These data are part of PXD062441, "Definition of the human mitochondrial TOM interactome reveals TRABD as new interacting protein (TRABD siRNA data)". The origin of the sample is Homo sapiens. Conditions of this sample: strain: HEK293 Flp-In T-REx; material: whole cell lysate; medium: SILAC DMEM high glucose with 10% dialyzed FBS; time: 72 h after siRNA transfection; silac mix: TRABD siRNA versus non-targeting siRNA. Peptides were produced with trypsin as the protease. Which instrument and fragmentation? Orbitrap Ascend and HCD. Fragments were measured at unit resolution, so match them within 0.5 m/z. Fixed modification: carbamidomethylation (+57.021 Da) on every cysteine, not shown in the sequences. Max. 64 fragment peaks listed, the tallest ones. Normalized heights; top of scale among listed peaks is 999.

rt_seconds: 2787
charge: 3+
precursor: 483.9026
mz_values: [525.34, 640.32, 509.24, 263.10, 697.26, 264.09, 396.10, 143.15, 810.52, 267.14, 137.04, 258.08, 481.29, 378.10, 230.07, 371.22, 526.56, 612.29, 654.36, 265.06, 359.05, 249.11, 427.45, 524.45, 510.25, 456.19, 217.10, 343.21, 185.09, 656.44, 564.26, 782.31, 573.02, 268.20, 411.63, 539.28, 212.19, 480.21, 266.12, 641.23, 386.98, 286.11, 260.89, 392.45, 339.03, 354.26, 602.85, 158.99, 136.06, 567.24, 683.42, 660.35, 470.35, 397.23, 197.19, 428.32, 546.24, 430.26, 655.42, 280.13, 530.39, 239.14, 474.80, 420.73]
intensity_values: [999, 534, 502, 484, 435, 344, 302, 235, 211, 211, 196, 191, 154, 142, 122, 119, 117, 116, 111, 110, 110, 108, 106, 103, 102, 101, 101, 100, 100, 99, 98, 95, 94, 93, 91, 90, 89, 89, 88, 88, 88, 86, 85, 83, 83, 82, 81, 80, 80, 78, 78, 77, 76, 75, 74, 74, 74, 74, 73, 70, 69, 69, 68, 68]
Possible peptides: {"HEELMLGDPCLK[Label:13C(6)15N(2)]": "high, 99%"}
Mods: a heavy SILAC label on K12 | Calculated monoisotopic mass: 1448.6883 Da | Mass error: -1.6 ppm | Matched intensity: 47% | Backbone bonds with an ion: 6 of 11 | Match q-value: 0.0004 | From protein: Bifunctional glutamate/proline--tRNA ligase (EPRS1, P07814) | Residues: 651-662 | Taxon: Homo sapiens | Measured neutral mass: 1448.686 Da | Residues the ladder does not order: H1-E2, M5-L6, G7-D8, P9-C10, L11-K12
Marked peaks:
ion	m/z
a2	239.14
b2-H2O	249.11
y4 2+	263.10
b2	267.14
y2	268.20
b3	396.10
b3 iso1	397.23
a4	481.29
b4	509.24
b4 iso1	510.25
y4	525.34
a5	612.29
y5 or b5	640.32
y6	697.26
y7 or b7	810.52